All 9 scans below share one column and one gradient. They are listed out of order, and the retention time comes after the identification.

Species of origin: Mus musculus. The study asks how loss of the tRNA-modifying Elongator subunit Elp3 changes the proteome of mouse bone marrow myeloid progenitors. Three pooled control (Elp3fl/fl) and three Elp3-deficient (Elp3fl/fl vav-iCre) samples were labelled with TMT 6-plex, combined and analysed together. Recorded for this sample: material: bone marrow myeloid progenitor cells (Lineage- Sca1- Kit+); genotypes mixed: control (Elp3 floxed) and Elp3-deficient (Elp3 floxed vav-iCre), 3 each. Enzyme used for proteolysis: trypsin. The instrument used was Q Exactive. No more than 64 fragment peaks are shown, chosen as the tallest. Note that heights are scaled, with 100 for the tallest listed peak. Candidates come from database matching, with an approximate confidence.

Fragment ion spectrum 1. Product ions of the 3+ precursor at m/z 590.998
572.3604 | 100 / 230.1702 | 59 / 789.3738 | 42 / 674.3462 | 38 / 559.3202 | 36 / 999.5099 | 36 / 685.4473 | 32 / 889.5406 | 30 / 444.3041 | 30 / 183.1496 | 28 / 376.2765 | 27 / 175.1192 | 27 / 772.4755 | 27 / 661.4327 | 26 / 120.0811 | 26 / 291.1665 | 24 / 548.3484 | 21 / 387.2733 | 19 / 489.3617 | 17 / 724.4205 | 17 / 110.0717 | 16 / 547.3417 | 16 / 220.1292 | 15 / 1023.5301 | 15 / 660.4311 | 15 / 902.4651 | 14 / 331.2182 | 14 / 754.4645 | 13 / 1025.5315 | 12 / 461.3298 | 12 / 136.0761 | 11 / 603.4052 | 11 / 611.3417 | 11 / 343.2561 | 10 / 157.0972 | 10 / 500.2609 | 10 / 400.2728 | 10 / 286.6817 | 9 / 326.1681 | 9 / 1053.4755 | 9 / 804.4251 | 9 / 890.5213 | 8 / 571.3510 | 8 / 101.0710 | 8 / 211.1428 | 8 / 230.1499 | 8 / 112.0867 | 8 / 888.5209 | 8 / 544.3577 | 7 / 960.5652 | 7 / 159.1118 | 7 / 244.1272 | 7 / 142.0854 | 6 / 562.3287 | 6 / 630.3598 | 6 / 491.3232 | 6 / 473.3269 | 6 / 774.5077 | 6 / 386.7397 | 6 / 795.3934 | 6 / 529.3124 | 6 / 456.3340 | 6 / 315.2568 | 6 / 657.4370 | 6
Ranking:
1) [TMT6plex]-TLQISPLDN[Deamidated]GDLVR - 99%
Labelled peaks: 572.36 (b3), 230.17 (tag ion), 789.37 (y7), 674.35 (y6), 559.32 (y5), 999.51 (y9), 685.45 (b4), 444.30 (b2), 183.15 (int. PL-28), 175.12 (y1), 772.48 (b5), 387.27 (y3), 902.47 (y8), 331.22 (b1), 754.46 (b5-18), 500.26 (y9^2), 101.07 (immonium Q), 211.14 (int. PL), 112.09 (immonium R-17)
RT: 84.7 min

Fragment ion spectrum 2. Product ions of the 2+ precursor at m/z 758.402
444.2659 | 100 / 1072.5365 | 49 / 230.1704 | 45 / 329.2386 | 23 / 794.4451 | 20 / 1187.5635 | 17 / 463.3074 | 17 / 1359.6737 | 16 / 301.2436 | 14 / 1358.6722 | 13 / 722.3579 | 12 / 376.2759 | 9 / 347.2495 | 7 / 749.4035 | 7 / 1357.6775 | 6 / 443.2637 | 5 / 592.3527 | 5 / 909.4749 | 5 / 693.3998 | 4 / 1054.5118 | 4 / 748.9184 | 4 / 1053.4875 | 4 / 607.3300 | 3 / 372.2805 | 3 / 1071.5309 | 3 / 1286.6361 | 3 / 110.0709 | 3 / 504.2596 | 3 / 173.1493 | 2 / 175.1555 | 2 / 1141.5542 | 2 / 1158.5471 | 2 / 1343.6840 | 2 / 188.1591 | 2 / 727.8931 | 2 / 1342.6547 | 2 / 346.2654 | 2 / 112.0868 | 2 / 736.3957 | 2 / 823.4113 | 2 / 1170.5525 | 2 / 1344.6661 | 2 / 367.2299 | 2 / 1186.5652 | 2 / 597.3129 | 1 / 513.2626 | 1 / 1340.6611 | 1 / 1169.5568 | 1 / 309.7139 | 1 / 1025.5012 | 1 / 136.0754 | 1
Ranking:
1) [TMT6plex]-VN[Deamidated]YDTTESK[TMT6plex] - 99%
Labelled peaks: 444.27 (b2), 1072.54 (y7), 230.17 (tag ion), 329.24 (b1), 794.45 (y5), 1187.56 (y8), 463.31 (y2), 301.24 (a1), 722.36 (b4), 376.28 (y1), 749.40 (p-18^2), 592.35 (y3), 909.47 (y6), 693.40 (y4), 1053.49 (b7), 607.33 (b3), 823.41 (b5), 1169.56 (y8-18), 1025.50 (a7), 136.08 (immonium Y)
RT: 48.2 min

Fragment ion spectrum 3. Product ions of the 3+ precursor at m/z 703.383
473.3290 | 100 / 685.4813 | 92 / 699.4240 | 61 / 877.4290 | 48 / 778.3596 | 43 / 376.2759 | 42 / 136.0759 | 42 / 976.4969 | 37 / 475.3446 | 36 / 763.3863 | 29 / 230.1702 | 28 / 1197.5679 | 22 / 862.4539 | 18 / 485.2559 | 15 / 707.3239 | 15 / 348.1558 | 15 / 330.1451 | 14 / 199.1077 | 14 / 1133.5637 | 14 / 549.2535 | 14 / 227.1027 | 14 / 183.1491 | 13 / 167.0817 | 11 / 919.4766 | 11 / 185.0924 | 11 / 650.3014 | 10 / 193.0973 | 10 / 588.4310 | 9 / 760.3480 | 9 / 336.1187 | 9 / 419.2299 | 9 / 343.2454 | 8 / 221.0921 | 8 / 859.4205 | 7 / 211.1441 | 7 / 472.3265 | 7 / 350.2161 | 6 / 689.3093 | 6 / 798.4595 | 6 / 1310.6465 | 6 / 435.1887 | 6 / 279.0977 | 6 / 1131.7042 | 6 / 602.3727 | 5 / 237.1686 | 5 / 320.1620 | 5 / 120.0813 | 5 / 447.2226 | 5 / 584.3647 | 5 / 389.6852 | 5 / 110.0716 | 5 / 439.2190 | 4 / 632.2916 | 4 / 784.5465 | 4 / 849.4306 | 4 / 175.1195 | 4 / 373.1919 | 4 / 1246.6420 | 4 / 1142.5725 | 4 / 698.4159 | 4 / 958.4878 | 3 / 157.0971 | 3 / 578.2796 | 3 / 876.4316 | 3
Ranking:
1) [TMT6plex]-GM[Oxidation]N[Deamidated]TLVGYDLVPEPK[TMT6plex] - 98%
Labelled peaks: 473.33 (y2), 699.42 (y4), 376.28 (y1), 136.08 (immonium Y), 763.39 (b5), 230.17 (tag ion), 1197.57 (b9), 862.45 (b6), 485.26 (b3-64), 1133.56 (b9-64), 549.25 (b3), 919.48 (b7), 650.30 (b4), 336.12 (int. GYD), 350.22 (y4^2), 798.46 (b6-64), 1310.65 (b10), 435.19 (int. VGYD), 602.37 (y3), 237.17 (y2^2), 320.16 (int. VGY), 584.36 (y3-18), 632.29 (b4-18)
RT: 86.0 min

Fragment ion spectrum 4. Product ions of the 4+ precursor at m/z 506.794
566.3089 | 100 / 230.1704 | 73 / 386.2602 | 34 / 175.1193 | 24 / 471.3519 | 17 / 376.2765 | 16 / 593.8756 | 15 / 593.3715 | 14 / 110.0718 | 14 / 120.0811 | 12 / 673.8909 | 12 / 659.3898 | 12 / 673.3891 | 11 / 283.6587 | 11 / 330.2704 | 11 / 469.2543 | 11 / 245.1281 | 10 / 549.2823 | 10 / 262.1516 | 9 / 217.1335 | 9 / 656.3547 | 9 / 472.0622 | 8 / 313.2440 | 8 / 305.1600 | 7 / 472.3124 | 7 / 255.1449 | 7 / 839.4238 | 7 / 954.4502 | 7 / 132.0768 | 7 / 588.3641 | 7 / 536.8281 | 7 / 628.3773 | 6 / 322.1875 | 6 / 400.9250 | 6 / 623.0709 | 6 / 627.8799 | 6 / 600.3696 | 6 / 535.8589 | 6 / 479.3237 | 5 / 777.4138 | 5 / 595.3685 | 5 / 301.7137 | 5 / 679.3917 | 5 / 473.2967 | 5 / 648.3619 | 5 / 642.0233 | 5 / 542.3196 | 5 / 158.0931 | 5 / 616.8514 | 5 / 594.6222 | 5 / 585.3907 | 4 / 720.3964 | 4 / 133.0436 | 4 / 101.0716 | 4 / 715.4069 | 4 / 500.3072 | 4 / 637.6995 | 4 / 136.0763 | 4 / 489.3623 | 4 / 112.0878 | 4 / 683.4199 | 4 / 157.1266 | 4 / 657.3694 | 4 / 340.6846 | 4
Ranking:
1) IK[TMT6plex]NQK[TMT6plex]DC[Carbamidomethyl]IPFFR - 99%
Labelled peaks: 566.31 (y4), 230.17 (tag ion), 175.12 (y1), 471.35 (b2), 593.88 (b6^2 iso1), 593.37 (b6^2), 120.08 (immonium F), 673.89 (b7^2 iso1), 673.39 (b7^2), 283.66 (y4^2), 469.25 (y3), 245.13 (int. PF), 549.28 (y4-17), 217.13 (int. PF-28), 656.35 (y8^2), 305.16 (y2-17), 839.42 (y6), 954.45 (y7), 322.19 (y2), 600.37 (int. K[TMT6plex]NQ), 535.86 (b5^2), 777.41 (y10^2), 679.39 (y5), 158.09 (y1-17), 585.39 (b3), 720.40 (y9^2), 133.04 (immonium C(cam)), 101.07 (immonium Q), 637.70 (y11^3), 112.09 (immonium R-17)
RT: 71.8 min

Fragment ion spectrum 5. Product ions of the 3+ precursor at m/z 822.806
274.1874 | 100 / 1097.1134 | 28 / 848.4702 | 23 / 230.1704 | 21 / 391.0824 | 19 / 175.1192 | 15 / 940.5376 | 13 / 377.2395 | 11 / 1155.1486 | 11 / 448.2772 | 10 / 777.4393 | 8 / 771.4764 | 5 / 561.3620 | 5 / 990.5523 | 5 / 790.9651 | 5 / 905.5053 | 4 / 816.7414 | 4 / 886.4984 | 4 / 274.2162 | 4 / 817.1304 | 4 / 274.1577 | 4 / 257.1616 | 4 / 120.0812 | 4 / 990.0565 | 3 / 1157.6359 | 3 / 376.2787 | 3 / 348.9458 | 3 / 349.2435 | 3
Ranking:
1) [TMT6plex]-FAISELFAK[TMT6plex]N[Deamidated]DLAVVDVR - 95%
Labelled peaks: 274.19 (y2), 1097.11 (b16^2), 848.47 (b11^2), 230.17 (tag ion), 175.12 (y1), 940.54 (b13^2), 377.24 (b1), 448.28 (b2), 777.44 (b5), 771.48 (y7), 561.36 (b3), 990.55 (b14^2 iso1), 790.97 (b10^2), 886.50 (y8), 817.13 (p-17^3), 257.16 (y2-17), 120.08 (immonium F), 990.06 (b14^2), 349.24 (a1)
RT: 112.8 min

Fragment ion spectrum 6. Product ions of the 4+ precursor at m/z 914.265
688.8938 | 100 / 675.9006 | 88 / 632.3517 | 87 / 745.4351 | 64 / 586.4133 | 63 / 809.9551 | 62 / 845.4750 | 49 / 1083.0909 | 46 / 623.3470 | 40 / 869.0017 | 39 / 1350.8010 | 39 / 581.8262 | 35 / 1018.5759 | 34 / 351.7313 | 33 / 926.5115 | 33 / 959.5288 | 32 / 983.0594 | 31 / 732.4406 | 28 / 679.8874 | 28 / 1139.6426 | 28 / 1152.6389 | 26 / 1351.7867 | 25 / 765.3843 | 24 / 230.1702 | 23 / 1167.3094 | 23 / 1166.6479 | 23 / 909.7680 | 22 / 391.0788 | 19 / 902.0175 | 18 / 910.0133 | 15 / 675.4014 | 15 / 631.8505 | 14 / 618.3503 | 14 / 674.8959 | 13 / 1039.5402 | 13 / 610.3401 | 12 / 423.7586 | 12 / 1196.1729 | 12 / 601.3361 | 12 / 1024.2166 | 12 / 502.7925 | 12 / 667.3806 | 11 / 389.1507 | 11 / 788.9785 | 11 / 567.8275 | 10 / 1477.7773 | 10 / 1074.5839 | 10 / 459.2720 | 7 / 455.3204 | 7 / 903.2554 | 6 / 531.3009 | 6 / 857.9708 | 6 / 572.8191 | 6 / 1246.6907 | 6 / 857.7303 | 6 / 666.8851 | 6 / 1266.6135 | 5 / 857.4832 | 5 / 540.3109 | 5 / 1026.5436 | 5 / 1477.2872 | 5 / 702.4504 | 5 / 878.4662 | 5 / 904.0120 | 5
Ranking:
1) [TMT6plex]-K[TMT6plex]DGSASGTTLLEALDC[Carbamidomethyl]ILPPTRPTDK[TMT6plex]PL - 99%
Labelled peaks: 688.89 (b10^2), 675.90 (y10^2), 632.35 (b9^2), 745.44 (b11^2), 586.41 (y3), 809.96 (b12^2), 845.48 (b13^2), 1083.09 (y17^2), 623.35 (b9-18^2), 869.00 (y13^2), 1350.80 (y10), 581.83 (b8^2), 1018.58 (y16^2), 351.73 (b2^2), 926.51 (y14^2), 959.53 (b15^2), 983.06 (y15^2), 732.44 (y11^2), 679.89 (b10-18^2), 1139.64 (y18^2), 1152.64 (b18^2), 230.17 (tag ion), 909.77 (p-18^4), 902.02 (b14^2), 910.01 (p-17^4), 1039.54 (b16^2), 423.76 (b4^2), 1196.17 (y19^2), 502.79 (b6^2), 667.38 (y10-17^2), 389.15 (int. LDC[Carbamidomethyl]), 788.98 (y12^2), 1477.78 (b24^2 iso1), 1074.58 (y17-17^2), 459.27 (b5^2), 455.32 (int. K[TMT6plex]P), 531.30 (b7^2), 572.82 (b8-18^2), 1246.69 (y20^2), 1477.29 (b24^2), 702.45 (b2)
RT: 111.6 min

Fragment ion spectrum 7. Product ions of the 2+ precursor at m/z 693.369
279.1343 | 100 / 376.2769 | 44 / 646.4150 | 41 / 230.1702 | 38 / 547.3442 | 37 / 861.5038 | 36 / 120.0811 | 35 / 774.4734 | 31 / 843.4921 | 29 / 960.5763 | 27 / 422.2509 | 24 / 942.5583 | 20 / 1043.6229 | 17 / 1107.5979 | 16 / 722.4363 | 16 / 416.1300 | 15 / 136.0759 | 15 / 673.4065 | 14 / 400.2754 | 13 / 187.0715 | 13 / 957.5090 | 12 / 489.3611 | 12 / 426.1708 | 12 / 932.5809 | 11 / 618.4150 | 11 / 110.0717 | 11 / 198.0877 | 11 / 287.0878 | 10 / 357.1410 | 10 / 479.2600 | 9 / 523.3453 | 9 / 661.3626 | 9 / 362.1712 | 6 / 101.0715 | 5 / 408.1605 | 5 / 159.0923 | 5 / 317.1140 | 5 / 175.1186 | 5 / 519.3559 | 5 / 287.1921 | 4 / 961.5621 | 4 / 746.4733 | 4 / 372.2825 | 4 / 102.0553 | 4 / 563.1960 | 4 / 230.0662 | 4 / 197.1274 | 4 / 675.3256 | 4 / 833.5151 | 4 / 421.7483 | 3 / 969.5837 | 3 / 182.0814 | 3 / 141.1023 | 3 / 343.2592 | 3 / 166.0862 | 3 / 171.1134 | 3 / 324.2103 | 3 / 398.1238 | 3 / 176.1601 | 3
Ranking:
1) [TMT6plex]-GIFVQSVM[Oxidation]PY - 99%
Labelled peaks: 279.13 (y2), 646.42 (b4), 230.17 (tag ion), 547.34 (b3), 861.50 (b6), 120.08 (immonium F), 774.47 (b5), 843.49 (b6-18), 960.58 (b7), 942.56 (b7-18), 1107.60 (b8), 136.08 (immonium Y), 400.28 (b2), 426.17 (y3), 932.58 (a7), 618.42 (a4), 362.17 (y3-64), 101.07 (immonium Q), 408.16 (y3-18), 519.36 (a3), 287.19 (b1), 746.47 (a5), 372.28 (a2), 833.52 (a6), 182.08 (y1)
RT: 88.8 min

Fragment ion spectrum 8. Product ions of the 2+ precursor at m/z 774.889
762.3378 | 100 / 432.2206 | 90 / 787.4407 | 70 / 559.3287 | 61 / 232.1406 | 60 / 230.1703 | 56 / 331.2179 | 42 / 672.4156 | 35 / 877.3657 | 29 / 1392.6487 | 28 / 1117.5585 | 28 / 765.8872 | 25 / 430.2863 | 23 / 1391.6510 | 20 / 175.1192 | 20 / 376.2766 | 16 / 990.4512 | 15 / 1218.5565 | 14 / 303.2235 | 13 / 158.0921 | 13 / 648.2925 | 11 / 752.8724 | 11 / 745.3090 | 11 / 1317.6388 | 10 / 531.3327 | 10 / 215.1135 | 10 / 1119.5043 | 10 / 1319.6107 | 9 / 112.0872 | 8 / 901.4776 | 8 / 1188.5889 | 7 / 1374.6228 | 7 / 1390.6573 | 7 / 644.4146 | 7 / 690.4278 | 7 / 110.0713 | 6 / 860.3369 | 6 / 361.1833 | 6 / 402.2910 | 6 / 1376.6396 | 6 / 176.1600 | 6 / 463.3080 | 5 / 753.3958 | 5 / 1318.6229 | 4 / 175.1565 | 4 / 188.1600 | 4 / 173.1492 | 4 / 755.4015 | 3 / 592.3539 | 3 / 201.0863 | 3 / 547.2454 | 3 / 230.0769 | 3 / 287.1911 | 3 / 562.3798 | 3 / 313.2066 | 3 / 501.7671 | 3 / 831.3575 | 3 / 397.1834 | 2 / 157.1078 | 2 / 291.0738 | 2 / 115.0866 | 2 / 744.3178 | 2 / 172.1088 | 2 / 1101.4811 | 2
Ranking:
1) [TMT6plex]-TVEIN[Deamidated]NTDAEGR - 99%
Labelled peaks: 762.34 (y7), 432.22 (y4), 787.44 (b5), 559.33 (b3), 232.14 (y2), 230.17 (tag ion), 331.22 (b1), 672.42 (b4), 877.37 (y8), 1117.56 (b8), 765.89 (p-18^2), 430.29 (b2), 175.12 (y1), 990.45 (y9), 1218.56 (y11), 303.22 (a1), 158.09 (y1-17), 648.29 (y6), 745.31 (y7-17), 1317.64 (b10), 531.33 (a3), 215.11 (y2-17), 112.09 (immonium R-17), 901.48 (b6), 1188.59 (b9), 644.41 (a4), 860.34 (y8-17), 361.18 (y3), 402.29 (a2), 201.09 (int. AE), 547.25 (y5), 230.08 (int. N[Deamidated]N), 157.11 (y1-18), 1101.48 (y10-18)
RT: 47.6 min

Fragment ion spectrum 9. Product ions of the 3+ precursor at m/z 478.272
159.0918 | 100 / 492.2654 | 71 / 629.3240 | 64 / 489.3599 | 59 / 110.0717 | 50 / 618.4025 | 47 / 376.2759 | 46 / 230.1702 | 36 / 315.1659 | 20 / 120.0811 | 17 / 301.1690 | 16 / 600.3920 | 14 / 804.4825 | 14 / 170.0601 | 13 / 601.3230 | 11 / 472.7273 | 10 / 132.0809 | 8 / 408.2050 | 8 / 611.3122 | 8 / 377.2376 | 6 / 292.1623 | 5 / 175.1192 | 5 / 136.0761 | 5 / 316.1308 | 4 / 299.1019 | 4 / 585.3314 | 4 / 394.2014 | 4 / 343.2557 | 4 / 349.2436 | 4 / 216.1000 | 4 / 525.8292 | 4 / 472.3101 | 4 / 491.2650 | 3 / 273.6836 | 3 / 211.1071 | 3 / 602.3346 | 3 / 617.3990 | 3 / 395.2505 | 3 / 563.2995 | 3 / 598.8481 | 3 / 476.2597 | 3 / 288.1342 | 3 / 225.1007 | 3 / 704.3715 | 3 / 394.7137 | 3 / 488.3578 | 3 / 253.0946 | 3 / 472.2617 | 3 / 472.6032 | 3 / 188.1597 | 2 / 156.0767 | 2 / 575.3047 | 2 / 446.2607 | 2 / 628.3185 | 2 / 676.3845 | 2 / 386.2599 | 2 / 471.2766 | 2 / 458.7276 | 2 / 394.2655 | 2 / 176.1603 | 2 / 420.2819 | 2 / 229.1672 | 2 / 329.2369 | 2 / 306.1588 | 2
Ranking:
1) [TMT6plex]-FN[Deamidated]HWELK[TMT6plex] - 99%
Labelled peaks: 159.09 (immonium W), 492.27 (b2), 629.32 (b3), 489.36 (y2), 110.07 (immonium H), 618.40 (y3), 376.28 (y1), 230.17 (tag ion), 315.17 (b3^2), 120.08 (immonium F), 600.39 (y3-18), 804.48 (y4), 472.73 (b5^2), 408.21 (b4^2), 611.31 (b3-18), 377.24 (b1), 316.13 (int. WE), 349.24 (a1), 288.13 (int. WE-28), 253.09 (int. N[Deamidated]H), 471.28 (y5^2), 306.16 (b3-18^2)
RT: 77.3 min